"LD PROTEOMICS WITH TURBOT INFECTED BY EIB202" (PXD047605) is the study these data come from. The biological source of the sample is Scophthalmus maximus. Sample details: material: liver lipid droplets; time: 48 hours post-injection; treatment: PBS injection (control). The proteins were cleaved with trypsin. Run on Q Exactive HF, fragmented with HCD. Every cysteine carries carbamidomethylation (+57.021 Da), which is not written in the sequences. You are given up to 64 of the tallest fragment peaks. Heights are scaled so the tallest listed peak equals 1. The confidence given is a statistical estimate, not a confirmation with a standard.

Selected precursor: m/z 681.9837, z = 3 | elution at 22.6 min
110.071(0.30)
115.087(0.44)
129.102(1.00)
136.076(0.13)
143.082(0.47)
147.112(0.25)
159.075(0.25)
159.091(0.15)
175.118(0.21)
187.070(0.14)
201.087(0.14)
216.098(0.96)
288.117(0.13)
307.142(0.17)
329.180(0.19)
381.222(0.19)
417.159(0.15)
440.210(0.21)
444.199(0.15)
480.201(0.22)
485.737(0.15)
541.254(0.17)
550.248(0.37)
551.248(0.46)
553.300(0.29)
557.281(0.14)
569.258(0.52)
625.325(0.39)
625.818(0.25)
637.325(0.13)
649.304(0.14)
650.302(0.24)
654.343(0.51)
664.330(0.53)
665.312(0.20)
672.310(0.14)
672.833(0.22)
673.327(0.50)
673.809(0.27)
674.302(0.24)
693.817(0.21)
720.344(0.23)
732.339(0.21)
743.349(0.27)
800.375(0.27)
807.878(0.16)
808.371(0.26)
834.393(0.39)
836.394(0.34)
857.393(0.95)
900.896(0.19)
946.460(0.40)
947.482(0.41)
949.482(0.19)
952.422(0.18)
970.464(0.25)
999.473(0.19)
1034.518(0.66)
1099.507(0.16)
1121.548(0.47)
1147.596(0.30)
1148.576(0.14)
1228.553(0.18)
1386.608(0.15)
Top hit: AATGEEVSAEELGGADLHCK
Confidence in the match: 0.99
Modifications: only the fixed ones
Elemental formula: C83H134N24O34S
Monoisotopic mass: 2042.9215 Da
Precursor mass error: +3.8 ppm
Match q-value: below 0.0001
Precursor neutral mass: 2042.929 Da
Order taken from the database: G4-E5, E6-V7
Matched peaks:
110.071(0.30) [H immonium]
115.087(0.44) [a2]
129.102(1.00) [y1-H2O]
136.076(0.13) [none]
143.082(0.47) [b2]
147.112(0.25) [y1]
159.075(0.25) [none]
159.091(0.15) [none]
175.118(0.21) [none]
187.070(0.14) [none]
201.087(0.14) [none]
216.098(0.96) [none]
288.117(0.13) [internal TGE]
307.142(0.17) [y2]
329.180(0.19) [none]
381.222(0.19) [none]
417.159(0.15) [internal TGEE]
440.210(0.21) [none]
444.199(0.15) [y3]
480.201(0.22) [none]
485.737(0.15) [y9 2+]
541.254(0.17) [y10-H2O 2+]
550.248(0.37) [none]
551.248(0.46) [none]
553.300(0.29) [none]
557.281(0.14) [y4]
569.258(0.52) [none]
625.325(0.39) [none]
625.818(0.25) [none]
637.325(0.13) [none]
649.304(0.14) [none]
650.302(0.24) [y12 2+]
654.343(0.51) [none]
664.330(0.53) [none]
665.312(0.20) [none]
672.310(0.14) [y5]
672.833(0.22) [none]
673.327(0.50) [none]
673.809(0.27) [none]
674.302(0.24) [none]
693.817(0.21) [y13 2+]
720.344(0.23) [none]
732.339(0.21) [none]
743.349(0.27) [y6]
800.375(0.27) [y7]
807.878(0.16) [y15 2+]
808.371(0.26) [none]
834.393(0.39) [none]
836.394(0.34) [none]
857.393(0.95) [y8]
900.896(0.19) [y17 2+]
946.460(0.40) [none]
947.482(0.41) [none]
949.482(0.19) [none]
952.422(0.18) [none]
970.464(0.25) [y9]
999.473(0.19) [none]
1034.518(0.66) [none]
1099.507(0.16) [y10]
1121.548(0.47) [none]
1147.596(0.30) [none]
1148.576(0.14) [none]
1228.553(0.18) [y11]
1386.608(0.15) [y13]